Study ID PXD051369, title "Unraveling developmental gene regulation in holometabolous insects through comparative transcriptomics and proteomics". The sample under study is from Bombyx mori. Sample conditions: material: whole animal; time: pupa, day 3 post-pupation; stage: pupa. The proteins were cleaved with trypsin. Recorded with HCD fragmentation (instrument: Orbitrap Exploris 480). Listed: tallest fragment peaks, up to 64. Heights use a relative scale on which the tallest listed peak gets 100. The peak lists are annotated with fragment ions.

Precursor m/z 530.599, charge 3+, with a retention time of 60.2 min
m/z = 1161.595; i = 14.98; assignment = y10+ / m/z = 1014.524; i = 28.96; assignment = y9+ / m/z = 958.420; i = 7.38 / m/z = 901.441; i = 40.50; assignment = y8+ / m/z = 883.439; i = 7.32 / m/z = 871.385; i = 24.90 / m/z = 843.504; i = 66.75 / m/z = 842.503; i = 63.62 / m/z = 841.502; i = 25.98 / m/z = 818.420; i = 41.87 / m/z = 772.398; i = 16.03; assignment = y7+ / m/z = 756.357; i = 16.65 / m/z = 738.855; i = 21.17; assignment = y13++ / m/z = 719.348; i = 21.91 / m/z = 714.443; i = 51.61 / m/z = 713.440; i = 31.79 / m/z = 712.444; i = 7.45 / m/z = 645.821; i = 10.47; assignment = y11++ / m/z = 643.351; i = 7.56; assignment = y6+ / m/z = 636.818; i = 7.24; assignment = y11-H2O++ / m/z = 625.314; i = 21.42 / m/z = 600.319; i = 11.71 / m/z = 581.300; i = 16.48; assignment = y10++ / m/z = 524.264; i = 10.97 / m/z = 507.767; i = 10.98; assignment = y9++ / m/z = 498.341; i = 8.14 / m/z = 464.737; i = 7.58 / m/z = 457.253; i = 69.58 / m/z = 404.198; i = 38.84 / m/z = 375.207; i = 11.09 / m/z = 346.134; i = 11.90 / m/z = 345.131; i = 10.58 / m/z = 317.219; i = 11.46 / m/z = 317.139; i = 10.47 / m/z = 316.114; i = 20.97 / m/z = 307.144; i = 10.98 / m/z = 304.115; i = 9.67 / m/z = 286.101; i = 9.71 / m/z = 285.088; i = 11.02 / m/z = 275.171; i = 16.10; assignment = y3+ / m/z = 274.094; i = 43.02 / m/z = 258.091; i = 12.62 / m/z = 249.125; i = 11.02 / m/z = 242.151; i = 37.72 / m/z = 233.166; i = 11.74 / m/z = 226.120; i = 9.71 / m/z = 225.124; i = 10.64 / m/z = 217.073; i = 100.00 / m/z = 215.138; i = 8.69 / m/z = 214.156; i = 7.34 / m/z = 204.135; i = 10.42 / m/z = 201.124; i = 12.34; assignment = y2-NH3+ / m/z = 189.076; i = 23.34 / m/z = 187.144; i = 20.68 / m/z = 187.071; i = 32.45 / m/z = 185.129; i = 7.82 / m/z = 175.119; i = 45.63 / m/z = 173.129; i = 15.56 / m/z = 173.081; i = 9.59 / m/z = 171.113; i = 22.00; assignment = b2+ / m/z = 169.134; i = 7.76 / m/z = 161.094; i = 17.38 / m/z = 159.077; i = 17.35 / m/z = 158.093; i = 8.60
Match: LGEEFIEERPDGAK 99%
PTMs: none
Intensity explained: 17%
Bonds covered: 9 of 13
Species: Bombyx mori
Neutral mass: 1588.775 Da
Another precursor seems to contribute: TSDMTFMAR, 2+, precursor 530.23. Ions: y1+ (175.12) | b3+ (304.12) | y4+ (524.26) | y5+ (625.31) | y6+ (756.36) | y7+ (871.39) | y8+ (958.42)